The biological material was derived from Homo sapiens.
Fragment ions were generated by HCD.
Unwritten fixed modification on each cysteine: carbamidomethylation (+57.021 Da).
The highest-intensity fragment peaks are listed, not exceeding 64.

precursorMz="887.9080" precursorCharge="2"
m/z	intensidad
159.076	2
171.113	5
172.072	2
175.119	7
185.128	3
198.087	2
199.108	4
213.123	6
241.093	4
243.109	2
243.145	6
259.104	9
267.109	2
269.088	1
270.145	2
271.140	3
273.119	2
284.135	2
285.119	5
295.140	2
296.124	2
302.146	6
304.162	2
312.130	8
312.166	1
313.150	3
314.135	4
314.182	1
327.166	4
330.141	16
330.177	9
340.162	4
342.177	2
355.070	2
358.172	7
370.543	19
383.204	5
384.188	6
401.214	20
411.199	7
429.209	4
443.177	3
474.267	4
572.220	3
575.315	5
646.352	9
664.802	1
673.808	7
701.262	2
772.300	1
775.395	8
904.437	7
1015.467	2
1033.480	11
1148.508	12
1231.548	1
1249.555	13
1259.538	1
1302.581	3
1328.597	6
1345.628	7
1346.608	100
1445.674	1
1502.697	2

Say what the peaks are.
y1 +R 175.12
y2 +E 304.16
y4 +GL 474.27
y5 +T 575.32
y6 +A 646.35
y7 +Q[+0.9840] 775.40
y8 +E 904.44
y9 +E 1033.48
y10 +D 1148.51
y11 +T 1249.56
y12 +P 1346.61
y12++ 673.81
y13 +V 1445.67
y14 +G 1502.70
b2 +AS 159.08
b4 +GG 273.12
b5 +G 330.14
b6 +V 429.21
y9-H2O 1015.47
y11-H2O 1231.55
y12-H2O 1328.60
y12-H2O++ 664.80
b3-H2O 198.09
b5-H2O 312.13
b6-H2O 411.20
a5 302.15
a6 401.21
int GL 171.11
int GGG 172.07
int PT 199.11
int SGGG 259.10
int GGGV 271.14
int PTD-H2O 296.12
int PTD 314.14
int PTDE 443.18
int PTDEE 572.22
int PTDEEQ[+0.9840] 701.26

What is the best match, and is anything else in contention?
ASGGGVPTDEEQ[+0.9840]ATGLER
Est. probability: 99%